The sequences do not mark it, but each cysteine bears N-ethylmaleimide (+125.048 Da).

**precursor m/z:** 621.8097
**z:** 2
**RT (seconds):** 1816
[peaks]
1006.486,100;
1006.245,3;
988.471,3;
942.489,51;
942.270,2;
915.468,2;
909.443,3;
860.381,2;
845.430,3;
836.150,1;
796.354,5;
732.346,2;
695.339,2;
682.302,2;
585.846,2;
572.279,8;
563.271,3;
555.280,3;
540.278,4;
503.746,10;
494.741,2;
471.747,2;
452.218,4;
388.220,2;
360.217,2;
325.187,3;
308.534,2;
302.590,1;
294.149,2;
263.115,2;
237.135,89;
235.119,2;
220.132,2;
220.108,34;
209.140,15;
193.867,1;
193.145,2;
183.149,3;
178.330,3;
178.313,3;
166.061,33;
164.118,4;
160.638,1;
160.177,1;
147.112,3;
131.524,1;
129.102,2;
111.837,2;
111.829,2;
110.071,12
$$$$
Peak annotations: 110.071 -> Imm-H; 129.102 -> y1-H2O; 147.112 -> y1; 209.140 -> a2; 235.119 -> internal-HP; 237.135 -> b2; 294.149 -> y2; 325.187 -> internal-PLN; 388.220 -> y4-CH4SO; 452.218 -> y4; 471.747 -> y9-CH4SO++; 494.741 -> y9-H2O++; 503.746 -> y9++; 540.278 -> y10-CH4SO++; 555.280 -> internal-PLNTE; 563.271 -> y10-H2O++; 572.279 -> y10++; 682.302 -> y6; 796.354 -> y7; 909.443 -> y8; 942.489 -> y9-CH4SO; 988.471 -> y9-H2O; 1006.486 -> y9
Sequence: VHPLNTESAM[Oxidation]K
Assignment confidence: firm
Modifications: oxidation on M10
Chemical formula: C52H87N15O18S
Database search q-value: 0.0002
Precursor neutral mass: 1241.605 Da
Termini: one end was not made by the enzyme
Residues the ladder does not order: T6-E7, S8-A9

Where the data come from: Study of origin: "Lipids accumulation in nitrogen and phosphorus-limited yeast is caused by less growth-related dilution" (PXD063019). The study covers Yarrowia lipolytica and Rhodotorula toruloides. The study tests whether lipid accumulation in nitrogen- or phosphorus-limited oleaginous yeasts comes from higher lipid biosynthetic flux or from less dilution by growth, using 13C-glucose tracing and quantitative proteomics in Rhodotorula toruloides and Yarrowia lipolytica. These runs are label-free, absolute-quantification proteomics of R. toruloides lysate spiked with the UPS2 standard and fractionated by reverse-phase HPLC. The sample: strain: IFO0880; material: cells; method: label-free data-dependent acquisition, Orbitrap Fusion Lumos. Enzyme used for proteolysis: trypsin. Note that fragmentation was by HCD.